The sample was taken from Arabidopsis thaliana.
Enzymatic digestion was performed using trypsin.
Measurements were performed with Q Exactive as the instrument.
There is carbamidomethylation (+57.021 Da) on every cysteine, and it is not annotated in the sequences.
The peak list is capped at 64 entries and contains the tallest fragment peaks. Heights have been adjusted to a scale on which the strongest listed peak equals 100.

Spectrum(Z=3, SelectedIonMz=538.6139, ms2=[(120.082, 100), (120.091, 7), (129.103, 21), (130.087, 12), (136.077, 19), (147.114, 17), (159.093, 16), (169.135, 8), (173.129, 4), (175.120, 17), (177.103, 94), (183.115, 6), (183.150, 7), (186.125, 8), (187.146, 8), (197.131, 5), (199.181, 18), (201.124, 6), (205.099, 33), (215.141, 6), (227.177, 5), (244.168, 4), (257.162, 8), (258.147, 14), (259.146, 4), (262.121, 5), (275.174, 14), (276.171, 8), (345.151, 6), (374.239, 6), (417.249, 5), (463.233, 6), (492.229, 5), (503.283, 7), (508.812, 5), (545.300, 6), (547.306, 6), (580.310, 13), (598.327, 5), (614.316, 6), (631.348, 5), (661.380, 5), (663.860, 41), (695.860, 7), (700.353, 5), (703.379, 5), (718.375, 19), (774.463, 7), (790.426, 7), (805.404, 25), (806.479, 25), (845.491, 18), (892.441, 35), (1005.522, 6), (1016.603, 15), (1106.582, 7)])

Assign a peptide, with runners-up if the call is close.
GFGFVTLSSSQEVQK 99%

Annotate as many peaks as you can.
120.082,imm. F
129.103,y1-H2O+
130.087,y1-NH3+
147.114,y1+
173.129,internal-VT-CO
177.103,a2+
183.115,internal-VT-H2O
187.146,internal-TL-CO
197.131,internal-TL-H2O
201.124,internal-VT
205.099,b2+
215.141,internal-TL
257.162,y2-H2O+
258.147,y2-NH3+
262.121,b3+
275.174,y2+
374.239,y3+
503.283,y4+
614.316,y5-NH3+
631.348,y5+
700.353,y6-H2O+
718.375,y6+
805.404,y7+
892.441,y8+
1005.522,y9+
1106.582,y10+